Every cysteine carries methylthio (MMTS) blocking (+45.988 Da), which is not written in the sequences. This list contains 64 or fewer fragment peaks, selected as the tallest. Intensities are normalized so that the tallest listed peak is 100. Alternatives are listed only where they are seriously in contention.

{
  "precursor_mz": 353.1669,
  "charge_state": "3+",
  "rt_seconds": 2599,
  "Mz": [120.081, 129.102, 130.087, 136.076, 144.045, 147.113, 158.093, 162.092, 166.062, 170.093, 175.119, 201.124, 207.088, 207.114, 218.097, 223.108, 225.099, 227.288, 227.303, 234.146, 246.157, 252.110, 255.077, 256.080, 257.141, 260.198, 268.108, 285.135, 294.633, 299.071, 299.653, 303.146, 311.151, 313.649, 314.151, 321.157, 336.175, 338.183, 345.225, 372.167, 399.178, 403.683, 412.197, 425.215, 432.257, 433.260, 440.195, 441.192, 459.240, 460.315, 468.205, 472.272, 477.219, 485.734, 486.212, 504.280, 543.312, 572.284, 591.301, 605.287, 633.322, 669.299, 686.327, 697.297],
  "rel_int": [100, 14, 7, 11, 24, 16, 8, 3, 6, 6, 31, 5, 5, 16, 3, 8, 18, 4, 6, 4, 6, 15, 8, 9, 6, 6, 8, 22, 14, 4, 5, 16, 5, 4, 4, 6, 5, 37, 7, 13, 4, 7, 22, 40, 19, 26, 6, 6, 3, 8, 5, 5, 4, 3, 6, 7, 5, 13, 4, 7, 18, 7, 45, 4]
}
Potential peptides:
- SFHNFSYR - 99%
PTMs: none | Chemical formula: C49H64N14O13 | Theoretical neutral mass: 1056.4777 Da | Precursor mass error: +1.1 ppm | Share of listed intensity explained: 55% | Bonds covered: 7 of 7 | Observed mass: 1056.479 Da | Residues the ladder does not order: none
What each peak is:
175.119 y1 +R
338.183 y2 +Y
425.215 y3 +S
572.284 y4 +F
686.327 y5 +N
412.197 y6++ +H
485.734 y7++ +F
372.167 b3 +SFH
486.212 b4 +N
158.093 y1-NH3
321.157 y2-NH3
669.299 y5-NH3
403.683 y6-NH3++
477.219 y7-NH3++
468.205 b4-H2O
207.114 a2
252.110 HN internal
257.141 FH-CO internal
285.135 FH internal
399.178 FHN internal
120.081 F immonium
136.076 Y immonium

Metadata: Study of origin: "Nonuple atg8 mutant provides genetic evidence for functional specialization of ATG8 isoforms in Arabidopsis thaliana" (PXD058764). Sample origin: Arabidopsis thaliana. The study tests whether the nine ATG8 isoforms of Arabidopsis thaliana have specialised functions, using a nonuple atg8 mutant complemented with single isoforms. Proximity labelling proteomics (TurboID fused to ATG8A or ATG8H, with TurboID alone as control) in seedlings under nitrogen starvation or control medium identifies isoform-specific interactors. Sample conditions: strain: Col-0; material: seedlings, 7-day-old; extract: streptavidin pull-down of biotinylated proteins, on-bead trypsin digest. Cleavage enzyme: trypsin. Data were collected with HCD fragmentation on Orbitrap Exploris 480.